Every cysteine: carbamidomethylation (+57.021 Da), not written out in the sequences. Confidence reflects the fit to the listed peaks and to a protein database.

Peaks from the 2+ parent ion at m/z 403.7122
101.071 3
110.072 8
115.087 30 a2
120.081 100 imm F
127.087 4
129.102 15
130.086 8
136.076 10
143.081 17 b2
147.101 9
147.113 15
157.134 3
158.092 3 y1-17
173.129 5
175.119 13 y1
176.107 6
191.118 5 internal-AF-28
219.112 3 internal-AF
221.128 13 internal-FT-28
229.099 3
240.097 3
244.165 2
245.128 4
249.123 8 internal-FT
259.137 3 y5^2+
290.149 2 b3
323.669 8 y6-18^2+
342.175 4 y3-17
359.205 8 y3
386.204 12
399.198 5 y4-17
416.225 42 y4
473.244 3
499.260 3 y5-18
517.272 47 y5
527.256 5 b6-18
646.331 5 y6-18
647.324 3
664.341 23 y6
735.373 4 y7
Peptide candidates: {"AAFTGPSR": "99%"}
Molecular formula: C35H55N11O11 | Error: +2.0 ppm | Bond coverage: 6 of 7 | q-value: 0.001 | From protein: Uncharacterized protein (CHLRE_09g409600v5, A0A2K3DFJ1) | Position in protein: 226-233 | Species: Chlamydomonas reinhardtii | Stretches of unproven order: P6-S7

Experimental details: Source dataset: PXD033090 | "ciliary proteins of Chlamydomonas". Taxon: Chlamydomonas reinhardtii. Sample conditions: strain: 21gr (CC-1690, mt+); genotype: wild type; material: cilia. The protein sample was treated with trypsin for digestion. Data were collected with HCD fragmentation on Q Exactive HF.